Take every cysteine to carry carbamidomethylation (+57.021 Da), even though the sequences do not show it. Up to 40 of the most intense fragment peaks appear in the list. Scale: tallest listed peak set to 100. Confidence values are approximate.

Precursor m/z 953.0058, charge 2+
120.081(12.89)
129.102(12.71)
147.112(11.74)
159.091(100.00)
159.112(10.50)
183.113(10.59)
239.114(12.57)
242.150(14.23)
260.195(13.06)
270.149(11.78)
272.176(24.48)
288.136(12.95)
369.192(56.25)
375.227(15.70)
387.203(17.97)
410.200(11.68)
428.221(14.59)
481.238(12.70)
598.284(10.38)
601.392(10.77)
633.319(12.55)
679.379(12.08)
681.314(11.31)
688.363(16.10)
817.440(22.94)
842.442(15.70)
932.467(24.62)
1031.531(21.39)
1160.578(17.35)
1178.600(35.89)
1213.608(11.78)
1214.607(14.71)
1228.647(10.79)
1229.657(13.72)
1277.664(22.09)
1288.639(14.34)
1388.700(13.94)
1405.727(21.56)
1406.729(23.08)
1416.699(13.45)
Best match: VTWIQVSTMEELLDLK
Match confidence: 99%
Mods: none
Elemental formula: C86H141N19O27S
Intensity explained: 57%
Organism: Mus musculus
Precursor neutral mass: 1903.997 Da
Order taken from the database: V1-W3, S7-E11
Fragment annotation: 147.11 -> y1, 260.20 -> y2, 375.23 -> y3, 601.39 -> y5, 1178.60 -> y10, 1277.66 -> y11, 1405.73 -> y12, 387.20 -> b3, 129.10 -> y1-H2O, 842.44 -> y7-NH3, 1160.58 -> y10-H2O, 1388.70 -> y12-NH3, 183.11 -> b2-H2O, 369.19 -> b3-H2O, 242.15 -> IQ internal, 288.14 -> TW internal, 159.09 -> imm. W, 1406.73 -> y12 M+1
Probably mixed in: SVTASAPGSENLTLIQQEVDALEELSR (3+), giving 633.32 -> y5, 817.44 -> y7, 932.47 -> y8, 1031.53 -> y9, 1288.64 -> y11, 1416.70 -> y12

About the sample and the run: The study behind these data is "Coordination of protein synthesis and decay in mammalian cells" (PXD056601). The biological material was derived from Mus musculus. The proteins underwent trypsin digestion. Acquisition details: instrument Orbitrap Exploris 480, fragmentation HCD.